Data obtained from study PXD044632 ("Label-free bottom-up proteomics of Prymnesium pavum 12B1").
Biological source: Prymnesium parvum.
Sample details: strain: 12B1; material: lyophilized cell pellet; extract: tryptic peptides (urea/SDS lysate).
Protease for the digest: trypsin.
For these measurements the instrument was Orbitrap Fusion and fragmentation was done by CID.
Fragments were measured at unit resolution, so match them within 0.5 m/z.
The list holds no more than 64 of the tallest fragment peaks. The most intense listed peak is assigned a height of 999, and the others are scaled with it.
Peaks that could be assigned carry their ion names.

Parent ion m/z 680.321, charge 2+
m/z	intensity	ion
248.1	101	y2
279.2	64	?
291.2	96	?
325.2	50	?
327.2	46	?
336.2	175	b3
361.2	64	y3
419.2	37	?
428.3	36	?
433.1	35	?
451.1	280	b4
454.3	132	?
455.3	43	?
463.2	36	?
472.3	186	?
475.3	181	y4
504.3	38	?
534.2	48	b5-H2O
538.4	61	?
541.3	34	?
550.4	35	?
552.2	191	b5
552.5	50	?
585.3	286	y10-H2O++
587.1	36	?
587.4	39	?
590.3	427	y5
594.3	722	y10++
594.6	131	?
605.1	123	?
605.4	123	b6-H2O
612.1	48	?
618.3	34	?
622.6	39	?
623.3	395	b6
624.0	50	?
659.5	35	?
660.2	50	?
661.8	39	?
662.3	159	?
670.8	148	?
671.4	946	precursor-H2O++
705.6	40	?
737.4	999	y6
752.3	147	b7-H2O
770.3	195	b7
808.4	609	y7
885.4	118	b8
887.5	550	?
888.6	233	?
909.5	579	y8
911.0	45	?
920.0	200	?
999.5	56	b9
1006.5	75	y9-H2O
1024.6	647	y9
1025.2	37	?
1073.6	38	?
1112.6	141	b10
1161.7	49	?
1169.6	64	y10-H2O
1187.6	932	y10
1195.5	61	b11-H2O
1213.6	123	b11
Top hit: TAYDTAFDNLTK
Conf.: 99%
Formula: C60H90N14O22; Bonds covered: 10 of 11; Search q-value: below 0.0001; Organism: Prymnesium parvum; Observed mass: 1358.627 Da; Order taken from the database: T1-A2